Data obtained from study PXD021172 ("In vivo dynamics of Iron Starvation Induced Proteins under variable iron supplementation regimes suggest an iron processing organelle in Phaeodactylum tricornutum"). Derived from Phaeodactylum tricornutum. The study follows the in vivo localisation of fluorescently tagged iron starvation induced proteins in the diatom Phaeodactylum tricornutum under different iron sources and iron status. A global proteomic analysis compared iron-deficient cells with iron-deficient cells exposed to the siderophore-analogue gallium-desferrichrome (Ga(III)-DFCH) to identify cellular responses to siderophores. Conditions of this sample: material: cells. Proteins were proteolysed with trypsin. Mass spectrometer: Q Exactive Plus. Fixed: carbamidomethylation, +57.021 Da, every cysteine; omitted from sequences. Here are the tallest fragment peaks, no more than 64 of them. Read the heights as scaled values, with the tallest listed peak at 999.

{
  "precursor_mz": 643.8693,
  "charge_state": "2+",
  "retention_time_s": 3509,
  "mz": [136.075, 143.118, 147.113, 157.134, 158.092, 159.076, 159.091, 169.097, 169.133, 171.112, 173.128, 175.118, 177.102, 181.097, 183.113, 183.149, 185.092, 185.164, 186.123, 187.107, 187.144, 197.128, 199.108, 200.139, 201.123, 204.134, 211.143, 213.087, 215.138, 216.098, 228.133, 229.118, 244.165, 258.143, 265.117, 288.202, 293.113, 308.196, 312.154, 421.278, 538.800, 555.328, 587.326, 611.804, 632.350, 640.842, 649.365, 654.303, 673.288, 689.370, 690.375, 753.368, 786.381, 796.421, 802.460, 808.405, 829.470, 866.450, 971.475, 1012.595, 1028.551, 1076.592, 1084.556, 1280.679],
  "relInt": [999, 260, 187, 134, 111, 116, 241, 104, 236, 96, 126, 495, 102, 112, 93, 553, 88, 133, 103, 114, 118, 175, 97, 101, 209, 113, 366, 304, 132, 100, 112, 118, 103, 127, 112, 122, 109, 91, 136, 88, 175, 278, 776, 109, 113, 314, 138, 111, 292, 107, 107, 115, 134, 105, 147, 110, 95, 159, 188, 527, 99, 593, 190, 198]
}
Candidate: LPPILVM[+15.9949]QFGR (0.99)
Modifications: oxidation on M7 | Theoretical neutral mass: 1285.7217 Da | Mass error: +1.9 ppm | Backbone bonds with an ion: 7 of 10 | Source protein: Ubiquitin carboxyl-terminal hydrolase (PHATRDRAFT_29340, B7G630) | Location: 319-329 | Taxon: Phaeodactylum tricornutum | Stretches of unproven order: M7-G10
Peak identities:
y1-NH3+: 158.092
y1+: 175.118
a2+: 183.149
b2+: 211.143
b3+: 308.196
b4+: 421.278
y9++: 538.800
y10-CH4SO++: 555.328
y10++: 587.326
y5+: 654.303
y6-CH4SO+: 689.370
y6+: 753.368
y7+: 866.450
y9-CH4SO+: 1012.595
y9+: 1076.592
Another precursor seems to contribute: EPIPDVPVIYFCRPTK (3+), giving y1+ 147.113, y6+ 808.405, y7+ 971.475, y8+ 1084.556, y10+ 1280.679